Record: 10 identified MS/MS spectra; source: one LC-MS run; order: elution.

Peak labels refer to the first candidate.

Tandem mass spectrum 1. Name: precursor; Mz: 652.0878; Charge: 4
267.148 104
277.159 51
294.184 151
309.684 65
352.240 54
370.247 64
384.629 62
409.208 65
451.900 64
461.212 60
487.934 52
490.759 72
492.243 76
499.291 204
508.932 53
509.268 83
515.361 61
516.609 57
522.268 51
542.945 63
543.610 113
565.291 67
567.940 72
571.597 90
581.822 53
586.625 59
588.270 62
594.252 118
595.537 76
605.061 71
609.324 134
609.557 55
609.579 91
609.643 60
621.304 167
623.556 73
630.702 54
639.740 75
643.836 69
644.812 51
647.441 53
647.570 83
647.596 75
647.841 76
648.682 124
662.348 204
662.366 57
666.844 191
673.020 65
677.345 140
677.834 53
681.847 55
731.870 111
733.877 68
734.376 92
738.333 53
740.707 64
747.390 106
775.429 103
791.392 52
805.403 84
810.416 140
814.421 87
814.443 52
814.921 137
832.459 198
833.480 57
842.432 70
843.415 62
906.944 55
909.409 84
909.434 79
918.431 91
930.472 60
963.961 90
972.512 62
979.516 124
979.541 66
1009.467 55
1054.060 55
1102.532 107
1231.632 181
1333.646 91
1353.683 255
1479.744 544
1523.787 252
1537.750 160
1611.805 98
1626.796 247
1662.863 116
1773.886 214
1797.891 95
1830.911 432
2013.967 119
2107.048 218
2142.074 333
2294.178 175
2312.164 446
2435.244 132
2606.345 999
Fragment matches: 294.184 (y2), 409.208 (y3), 609.324 (y5), 1231.632 (y10), 666.844 (y11^2), 1479.744 (y12), 1626.796 (y13), 542.945 (y13^3), 1773.886 (y14), 1830.911 (y15), 972.512 (y16^2), 2107.048 (y17), 2435.244 (y20), 370.247 (b4), 499.291 (b5), 662.348 (b6), 775.429 (b7), 832.459 (b8), 979.516 (b9), 930.472 (b16^2), 2312.164 (b20), 277.159 (y2-NH3), 731.870 (y12-NH3^2), 805.403 (y13-NH3^2), 906.944 (y15-H2O^2), 352.240 (b4-H2O), 814.443 (b8-H2O), 2294.178 (b20-H2O), 647.596 (parent-H2O^4), 647.841 (parent-NH3^4), 492.243 (internal KAEY)
Putative peptide: GLKAEYLGFFFTKVEEHTVDFK - high
Mods: none; Protein match: ParA family protein (D1632_00220, A0A3M7LEZ6); Protein's organism: Chryseobacterium nematophagum; Residues the ladder does not order: G1-L2, K3-A4, K13-E16, T18-V19, F21-K22

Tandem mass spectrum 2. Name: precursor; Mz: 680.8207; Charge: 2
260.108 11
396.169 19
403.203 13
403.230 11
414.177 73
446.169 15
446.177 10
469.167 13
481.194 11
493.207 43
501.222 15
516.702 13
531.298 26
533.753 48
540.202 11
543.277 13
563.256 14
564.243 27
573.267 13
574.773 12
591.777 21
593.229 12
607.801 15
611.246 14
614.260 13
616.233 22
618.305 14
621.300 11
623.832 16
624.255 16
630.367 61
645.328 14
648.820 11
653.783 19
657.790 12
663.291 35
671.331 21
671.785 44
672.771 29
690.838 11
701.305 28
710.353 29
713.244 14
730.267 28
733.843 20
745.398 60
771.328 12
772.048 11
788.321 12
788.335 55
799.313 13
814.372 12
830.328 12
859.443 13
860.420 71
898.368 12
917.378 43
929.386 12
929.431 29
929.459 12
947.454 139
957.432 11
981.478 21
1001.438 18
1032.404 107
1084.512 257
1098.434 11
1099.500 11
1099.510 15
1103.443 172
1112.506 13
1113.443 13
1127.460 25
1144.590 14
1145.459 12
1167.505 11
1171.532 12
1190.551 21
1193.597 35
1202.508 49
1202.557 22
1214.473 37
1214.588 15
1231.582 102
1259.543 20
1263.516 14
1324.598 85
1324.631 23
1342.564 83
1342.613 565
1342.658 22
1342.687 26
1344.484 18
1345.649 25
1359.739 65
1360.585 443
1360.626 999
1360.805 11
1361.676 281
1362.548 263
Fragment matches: 403.203 (y3), 531.298 (y4), 630.367 (y5), 745.398 (y6), 860.420 (y7), 947.454 (y8), 1084.512 (y9), 1231.582 (y10), 414.177 (b3), 616.233 (b5), 830.328 (b7), 929.431 (y8-H2O), 533.753 (y9-H2O^2), 396.169 (b3-H2O), 713.244 (b6-H2O), 1360.626 (parent)
Putative peptide: EFHSDDVKNNR - high
Mods: none; Residues the ladder does not order: N9-R11

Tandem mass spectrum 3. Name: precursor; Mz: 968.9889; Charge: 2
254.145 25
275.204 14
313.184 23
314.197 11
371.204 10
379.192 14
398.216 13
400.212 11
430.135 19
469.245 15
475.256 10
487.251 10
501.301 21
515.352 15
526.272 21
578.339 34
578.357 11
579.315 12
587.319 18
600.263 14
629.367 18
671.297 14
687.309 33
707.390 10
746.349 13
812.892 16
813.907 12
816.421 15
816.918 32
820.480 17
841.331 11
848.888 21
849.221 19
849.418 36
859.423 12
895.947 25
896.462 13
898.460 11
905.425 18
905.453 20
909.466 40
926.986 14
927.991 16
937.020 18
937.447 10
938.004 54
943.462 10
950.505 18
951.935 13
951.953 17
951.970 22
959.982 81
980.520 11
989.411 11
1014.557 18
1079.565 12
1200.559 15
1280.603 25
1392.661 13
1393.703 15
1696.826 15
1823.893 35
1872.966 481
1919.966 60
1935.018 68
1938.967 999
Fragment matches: 275.204 (y2), 578.339 (y4), 707.390 (y5), 820.480 (y6), 1280.603 (y10), 1393.703 (y11), 812.892 (y14^2), 1823.893 (y16), 313.184 (b3), 400.212 (b4), 487.251 (b5), 859.423 (b9), 895.947 (b16^2), 1014.557 (y8-CH4SO), 469.245 (b5-H2O), 526.272 (b6-H2O), 959.982 (parent-H2O^2)
Putative peptide: IQASSGLSDEEIERM[Oxidation]KK - fairly high
Mods: oxidation on M15; Protein match: Chaperone protein DnaK (dnaK, A0A3M7LBM4); Protein's organism: Chryseobacterium nematophagum; Residues the ladder does not order: Q2-A3, S8-D9, R14-M15

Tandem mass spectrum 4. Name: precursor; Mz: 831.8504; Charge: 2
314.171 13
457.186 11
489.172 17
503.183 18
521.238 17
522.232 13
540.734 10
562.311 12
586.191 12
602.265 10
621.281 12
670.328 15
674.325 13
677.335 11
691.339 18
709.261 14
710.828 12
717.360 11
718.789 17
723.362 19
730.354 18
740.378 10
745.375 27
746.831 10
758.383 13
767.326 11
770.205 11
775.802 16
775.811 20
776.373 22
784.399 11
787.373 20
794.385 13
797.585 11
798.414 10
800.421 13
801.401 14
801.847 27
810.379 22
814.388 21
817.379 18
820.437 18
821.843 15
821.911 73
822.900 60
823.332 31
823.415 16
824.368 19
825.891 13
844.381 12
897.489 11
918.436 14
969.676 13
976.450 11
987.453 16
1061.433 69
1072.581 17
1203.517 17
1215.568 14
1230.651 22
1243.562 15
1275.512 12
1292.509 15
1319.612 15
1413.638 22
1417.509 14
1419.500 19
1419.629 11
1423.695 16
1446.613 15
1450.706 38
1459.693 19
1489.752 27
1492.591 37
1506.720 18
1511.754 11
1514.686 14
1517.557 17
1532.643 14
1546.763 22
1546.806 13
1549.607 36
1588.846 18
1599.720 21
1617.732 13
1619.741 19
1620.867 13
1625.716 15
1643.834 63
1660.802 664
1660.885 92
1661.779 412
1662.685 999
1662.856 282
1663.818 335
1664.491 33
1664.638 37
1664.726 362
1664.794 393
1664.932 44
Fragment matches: 521.238 (y4), 844.381 (y6), 1061.433 (y8), 1275.512 (y10), 1492.591 (y12), 1549.607 (y13), 503.183 (b5), 602.265 (b6), 1417.509 (b12), 709.261 (b12^2), 823.332 (parent-NH3^2), 1662.685 (parent)
Putative peptide: LGGC[Carbamidomethyl]DVGC[Carbamidomethyl]HWC[Carbamidomethyl]DVK - fairly high
Mods: carbamidomethylation on C4, carbamidomethylation on C8 and carbamidomethylation on C11; Protein match: 7-carboxy-7-deazaguanine synthase (queE, A0A3M7LGA7); Protein's organism: Chryseobacterium nematophagum; Residues the ladder does not order: G3-C4, G7-C8, H9-W10, C11-D12, V13-K14

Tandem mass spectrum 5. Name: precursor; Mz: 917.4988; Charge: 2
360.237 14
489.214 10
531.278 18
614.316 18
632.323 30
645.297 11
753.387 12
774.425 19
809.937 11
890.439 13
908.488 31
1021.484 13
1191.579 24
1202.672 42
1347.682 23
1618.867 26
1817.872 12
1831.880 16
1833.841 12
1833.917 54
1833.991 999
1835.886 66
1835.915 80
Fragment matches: 360.237 (y3), 774.425 (y6), 1202.672 (y10), 753.387 (y13^2), 1618.867 (y14), 809.937 (y14^2), 531.278 (b5), 632.323 (b6), 614.316 (b6-H2O), 908.488 (parent-H2O^2), 1833.991 (parent)
Putative peptide: SKLSDTPAIFWLDKGR - fairly high
Mods: none; Protein match: Isocitrate dehydrogenase [NADP] (D1632_09180, A0A3M7LB53); Protein's organism: Chryseobacterium nematophagum; Residues the ladder does not order: S1-K2, S4-D5, P7-F10, W11-D13, K14-R16

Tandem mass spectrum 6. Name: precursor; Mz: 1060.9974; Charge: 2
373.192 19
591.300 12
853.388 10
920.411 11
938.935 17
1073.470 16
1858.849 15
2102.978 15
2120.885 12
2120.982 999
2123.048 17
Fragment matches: 591.300 (y5), 853.388 (y7), 1073.470 (y9), 938.935 (y16^2), 373.192 (b3), 920.411 (b8), 1858.849 (y16-H2O), 2120.982 (parent)
Putative peptide: MIQVFDGEKGYFDQMGQK - fairly high
Mods: none; Residues the ladder does not order: M1-I2, V4-E8, G10-Y11, F12-D13, Q14-K18

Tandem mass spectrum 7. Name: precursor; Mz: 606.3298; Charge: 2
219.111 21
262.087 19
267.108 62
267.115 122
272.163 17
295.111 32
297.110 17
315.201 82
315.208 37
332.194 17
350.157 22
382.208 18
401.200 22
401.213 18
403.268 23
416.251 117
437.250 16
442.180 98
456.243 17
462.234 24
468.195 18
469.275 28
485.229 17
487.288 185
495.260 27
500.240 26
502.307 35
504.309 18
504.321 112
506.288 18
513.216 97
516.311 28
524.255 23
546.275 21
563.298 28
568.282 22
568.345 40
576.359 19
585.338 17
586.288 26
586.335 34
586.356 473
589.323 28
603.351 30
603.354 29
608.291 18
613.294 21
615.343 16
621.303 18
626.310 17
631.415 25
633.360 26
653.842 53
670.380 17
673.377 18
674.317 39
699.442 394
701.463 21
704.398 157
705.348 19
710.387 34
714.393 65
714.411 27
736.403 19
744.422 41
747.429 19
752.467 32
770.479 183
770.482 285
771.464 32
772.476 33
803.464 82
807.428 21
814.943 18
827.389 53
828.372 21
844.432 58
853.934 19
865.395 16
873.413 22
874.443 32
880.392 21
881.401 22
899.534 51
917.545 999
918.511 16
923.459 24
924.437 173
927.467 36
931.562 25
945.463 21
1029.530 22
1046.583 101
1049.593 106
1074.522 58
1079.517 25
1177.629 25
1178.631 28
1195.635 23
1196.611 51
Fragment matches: 315.201 (y3), 416.251 (y4), 487.288 (y5), 586.356 (y6), 699.442 (y7), 770.479 (y8), 917.545 (y9), 295.111 (b2), 442.180 (b3), 513.216 (b4), 469.275 (y5-H2O), 568.345 (y6-H2O), 752.467 (y8-H2O), 899.534 (y9-H2O), 608.291 (b5-H2O), 267.115 (a2), 219.111 (internal FA), 272.163 (internal VAT), 332.194 (internal FAI), 350.157 (internal MFA)
Putative peptide: YMFAIVATPAK - high
Mods: none; Residues the ladder does not order: Y1-M2, P9-K11
Likely interfering peptide: LQSAIEMDKVAEPFIK, 3+, precursor 607.00. Ions: 504.321 (y4), 633.360 (y5), 704.398 (y6), 803.464 (y7), 931.562 (y8), 1046.583 (y9), 1177.629 (y10)

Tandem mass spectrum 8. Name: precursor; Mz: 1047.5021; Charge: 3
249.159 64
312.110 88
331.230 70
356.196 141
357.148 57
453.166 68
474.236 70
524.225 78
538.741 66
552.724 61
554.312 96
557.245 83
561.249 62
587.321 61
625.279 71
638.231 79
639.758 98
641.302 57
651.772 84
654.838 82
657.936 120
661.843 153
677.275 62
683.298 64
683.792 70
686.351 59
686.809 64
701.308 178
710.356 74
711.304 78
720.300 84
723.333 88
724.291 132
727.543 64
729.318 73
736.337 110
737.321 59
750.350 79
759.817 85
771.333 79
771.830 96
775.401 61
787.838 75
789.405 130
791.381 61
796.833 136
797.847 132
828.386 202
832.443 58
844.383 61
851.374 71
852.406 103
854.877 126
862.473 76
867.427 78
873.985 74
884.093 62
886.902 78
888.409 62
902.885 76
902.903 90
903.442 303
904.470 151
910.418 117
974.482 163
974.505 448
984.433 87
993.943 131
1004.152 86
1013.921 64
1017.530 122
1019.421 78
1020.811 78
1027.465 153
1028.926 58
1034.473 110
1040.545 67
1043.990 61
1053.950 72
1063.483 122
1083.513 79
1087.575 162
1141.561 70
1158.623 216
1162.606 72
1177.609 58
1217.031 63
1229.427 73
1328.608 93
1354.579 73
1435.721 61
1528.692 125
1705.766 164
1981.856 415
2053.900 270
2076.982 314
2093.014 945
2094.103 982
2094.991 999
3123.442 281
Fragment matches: 331.230 (y3), 789.405 (y7), 903.442 (y8), 974.482 (y9), 1087.575 (y10), 1158.623 (y11), 1435.721 (y13), 357.148 (b4), 729.318 (b7), 828.386 (b8), 796.833 (b14^2), 1705.766 (b15), 910.418 (b16^2), 2053.900 (b18), 1027.465 (b18^2), 711.304 (b7-H2O), 724.291 (b12-NH3^2), 759.817 (b13-NH3^2), 787.838 (b14-H2O^2), 844.383 (b15-H2O^2), 356.196 (internal AGLN)
Putative peptide: GNGQEDKVYM[Oxidation]YYAGLNYALANNSEQAIK - fairly high
Mods: oxidation on M10; Residues the ladder does not order: G1-Q4, E5-K7, Y9-G14, N22-Q25, A26-K28

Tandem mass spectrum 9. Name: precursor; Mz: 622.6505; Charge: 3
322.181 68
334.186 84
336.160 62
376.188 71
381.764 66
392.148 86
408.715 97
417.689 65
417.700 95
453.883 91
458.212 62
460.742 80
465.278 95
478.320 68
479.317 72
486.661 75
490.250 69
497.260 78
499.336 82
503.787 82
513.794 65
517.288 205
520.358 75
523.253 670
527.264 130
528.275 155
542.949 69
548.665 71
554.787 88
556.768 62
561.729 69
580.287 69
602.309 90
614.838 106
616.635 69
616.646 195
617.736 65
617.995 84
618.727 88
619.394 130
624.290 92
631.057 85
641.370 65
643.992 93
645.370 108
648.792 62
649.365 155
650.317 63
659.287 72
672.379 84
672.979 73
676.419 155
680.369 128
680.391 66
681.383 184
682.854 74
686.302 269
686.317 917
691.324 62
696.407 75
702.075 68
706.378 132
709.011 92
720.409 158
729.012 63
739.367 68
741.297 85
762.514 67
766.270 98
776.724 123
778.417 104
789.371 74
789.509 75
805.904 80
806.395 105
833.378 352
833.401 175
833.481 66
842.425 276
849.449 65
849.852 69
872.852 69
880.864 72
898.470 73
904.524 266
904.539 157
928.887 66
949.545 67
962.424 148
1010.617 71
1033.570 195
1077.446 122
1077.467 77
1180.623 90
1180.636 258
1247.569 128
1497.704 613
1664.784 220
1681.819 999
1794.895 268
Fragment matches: 376.188 (y3), 523.253 (y4), 686.317 (y5), 833.378 (y6), 962.424 (y7), 1077.446 (y8), 1247.569 (y10), 624.290 (y10^2), 1497.704 (y12), 805.904 (y13^2), 1681.819 (y14), 1794.895 (y15), 619.394 (b6), 676.419 (b7), 789.509 (b8), 904.524 (b9), 1033.570 (b10), 517.288 (b10^2), 1180.636 (b11), 1664.784 (y14-NH3), 616.646 (parent-H2O^3), 392.148 (internal DEF), 458.212 (internal FYF)
Putative peptide: ALALHLGLDEFYFDNK - high
Mods: none; Residues the ladder does not order: H5-L6, D14-K16

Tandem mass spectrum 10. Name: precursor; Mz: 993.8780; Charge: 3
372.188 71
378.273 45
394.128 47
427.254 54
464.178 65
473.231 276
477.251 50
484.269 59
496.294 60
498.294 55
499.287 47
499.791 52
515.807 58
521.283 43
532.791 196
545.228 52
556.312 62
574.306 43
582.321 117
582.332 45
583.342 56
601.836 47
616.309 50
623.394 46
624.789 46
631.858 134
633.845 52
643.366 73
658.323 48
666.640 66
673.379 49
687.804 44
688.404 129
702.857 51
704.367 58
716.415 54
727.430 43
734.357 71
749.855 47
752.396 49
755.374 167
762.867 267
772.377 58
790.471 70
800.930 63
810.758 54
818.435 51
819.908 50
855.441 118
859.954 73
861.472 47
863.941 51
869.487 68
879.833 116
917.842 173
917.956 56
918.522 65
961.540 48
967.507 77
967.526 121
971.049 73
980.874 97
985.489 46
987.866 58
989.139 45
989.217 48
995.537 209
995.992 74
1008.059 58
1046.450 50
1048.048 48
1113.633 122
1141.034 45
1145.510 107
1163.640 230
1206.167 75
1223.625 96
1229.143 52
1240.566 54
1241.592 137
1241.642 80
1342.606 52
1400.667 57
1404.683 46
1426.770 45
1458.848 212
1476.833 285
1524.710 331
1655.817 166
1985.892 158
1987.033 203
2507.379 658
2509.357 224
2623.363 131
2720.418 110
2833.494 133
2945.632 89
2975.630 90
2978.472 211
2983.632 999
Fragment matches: 869.487 (y7), 499.287 (y8^2), 1241.642 (y10), 1404.683 (y11), 702.857 (y11^2), 752.396 (y12^2), 2507.379 (y22), 473.231 (b4), 755.374 (b7), 967.526 (b9), 484.269 (b9^2), 532.791 (b10^2), 1163.640 (b11), 582.321 (b11^2), 631.858 (b12^2), 688.404 (b13^2), 1476.833 (b14), 2720.418 (b24), 2833.494 (b25), 1223.625 (y10-H2O), 1458.848 (b14-H2O), 861.472 (b16-NH3^2), 1229.143 (b22-NH3^2), 987.866 (parent-H2O^3), 372.188 (internal QDK), 499.791 (y8^2 isotope)
Putative peptide: TQDKPGQVLPVVITVYEDKSFEFVIK - high
Mods: none; Protein match: Large ribosomal subunit protein uL11 (rplK, A0A3M7L9A4); Protein's organism: Chryseobacterium nematophagum; Residues the ladder does not order: T1-K4, P5-Q7, V8-L9, E17-D18, S20-V24

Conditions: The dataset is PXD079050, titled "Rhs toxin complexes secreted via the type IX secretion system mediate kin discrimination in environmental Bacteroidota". This sample is of Chryseobacterium nematophagum origin. Sample conditions: material: culture supernatant (secreted proteins); time: overnight culture; extract: TCA precipitation. Proteins were cut into peptides with trypsin. Spectra were acquired on timsTOF HT.